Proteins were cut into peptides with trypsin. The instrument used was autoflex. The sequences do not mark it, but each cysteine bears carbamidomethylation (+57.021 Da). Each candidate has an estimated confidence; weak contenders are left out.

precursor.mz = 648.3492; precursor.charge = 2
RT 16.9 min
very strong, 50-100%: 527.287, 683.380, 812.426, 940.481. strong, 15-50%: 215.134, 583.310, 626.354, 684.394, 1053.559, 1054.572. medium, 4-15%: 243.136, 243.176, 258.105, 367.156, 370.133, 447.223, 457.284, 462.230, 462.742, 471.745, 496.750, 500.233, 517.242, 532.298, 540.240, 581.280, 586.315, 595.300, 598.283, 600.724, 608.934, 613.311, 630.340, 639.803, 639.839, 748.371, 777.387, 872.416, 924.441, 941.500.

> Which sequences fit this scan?
#1 LELQEGPEKPR (confidence 99%)

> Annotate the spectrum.
812.426 is y7, 683.380 is y6, 527.287 is y9(2+), 940.481 is y8, 1053.559 is y9, 626.354 is y5, 243.136 is b2, 613.311 is b5, 462.230 is y8-NH3(2+), 595.300 is b5-H2O, 258.105 is int. QE, 639.839 is precursor-NH3(2+), 500.233 is int. ELQE

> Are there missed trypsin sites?
No missed sites.